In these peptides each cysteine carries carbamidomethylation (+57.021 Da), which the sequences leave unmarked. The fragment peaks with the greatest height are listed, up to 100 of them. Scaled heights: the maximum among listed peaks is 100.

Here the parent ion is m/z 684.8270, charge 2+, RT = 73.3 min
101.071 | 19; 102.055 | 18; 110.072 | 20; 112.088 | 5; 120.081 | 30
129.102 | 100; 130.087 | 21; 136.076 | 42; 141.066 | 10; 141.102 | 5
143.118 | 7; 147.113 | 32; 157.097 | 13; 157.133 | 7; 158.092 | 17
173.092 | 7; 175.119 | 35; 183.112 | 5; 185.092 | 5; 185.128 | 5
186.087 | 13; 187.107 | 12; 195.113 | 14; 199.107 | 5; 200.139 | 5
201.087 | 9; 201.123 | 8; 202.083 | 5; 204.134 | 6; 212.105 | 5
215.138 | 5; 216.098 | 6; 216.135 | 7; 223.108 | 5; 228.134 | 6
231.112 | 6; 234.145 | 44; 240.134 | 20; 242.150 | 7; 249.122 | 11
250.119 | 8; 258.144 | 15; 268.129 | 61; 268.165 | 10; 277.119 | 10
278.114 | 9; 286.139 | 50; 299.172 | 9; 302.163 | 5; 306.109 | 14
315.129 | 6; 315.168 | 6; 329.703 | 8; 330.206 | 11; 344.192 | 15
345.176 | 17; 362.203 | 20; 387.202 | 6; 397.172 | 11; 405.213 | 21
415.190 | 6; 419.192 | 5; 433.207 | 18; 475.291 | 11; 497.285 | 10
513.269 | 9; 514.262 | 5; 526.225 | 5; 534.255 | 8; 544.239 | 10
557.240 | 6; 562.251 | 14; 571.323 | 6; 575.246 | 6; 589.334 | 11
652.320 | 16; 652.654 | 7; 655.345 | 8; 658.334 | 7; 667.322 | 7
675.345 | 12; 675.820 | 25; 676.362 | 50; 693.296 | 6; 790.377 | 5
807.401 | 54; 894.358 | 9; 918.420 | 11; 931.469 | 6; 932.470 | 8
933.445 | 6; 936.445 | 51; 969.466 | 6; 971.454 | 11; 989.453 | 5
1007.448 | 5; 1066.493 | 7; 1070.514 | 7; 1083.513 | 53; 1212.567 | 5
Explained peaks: 147.113 y1 +K, 234.145 y2 +S, 362.203 y3 +Q, 475.291 y4 +L, 589.334 y5 +N, 676.362 y6 +S, 807.401 y7 +M, 936.445 y8 +E, 1083.513 y9 +F, 157.097 b1 +[Formyl]-K, 286.139 b2 +E, 433.207 b3 +F, 562.251 b4 +E, 693.296 b5 +M, 894.358 b7 +SN, 1007.448 b8 +L, 130.087 y1-NH3, 216.135 y2-H2O, 344.192 y3-H2O, 345.176 y3-NH3, 571.323 y5-H2O, 790.377 y7-NH3, 1066.493 y9-NH3, 268.129 b2-H2O, 544.239 b4-H2O, 129.102 a1, 258.144 a2, 405.213 a3, 534.255 a4, 675.820 parent-H2O++, 200.139 int NL-CO, 202.083 int SN, 216.098 int QS, 228.134 int NL, 242.150 int LQ, 249.122 int EF-CO, 277.119 int EF, 315.168 int SNL, 101.071 Q immonium, 102.055 E immonium, 120.081 F immonium
Best hit: [Formyl]-KEFEMSNLQSK
P(correct): 90%
Not ruled out: n/a
Modified residues: formylation on the N-terminus
Chemical formula: C58H93N15O21S
Monoisotopic mass: 1367.6391 Da
Precursor error: +0.2 ppm
Share of listed intensity explained: 62%
Bond coverage: 10 of 10

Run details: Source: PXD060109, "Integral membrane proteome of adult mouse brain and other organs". The sample was prepared from Mus musculus. Experimental condition: genotype: wild type; material: skeletal muscle; extract: integral membrane fraction (carbonate-extracted); time: adult. The enzyme used for digestion was trypsin.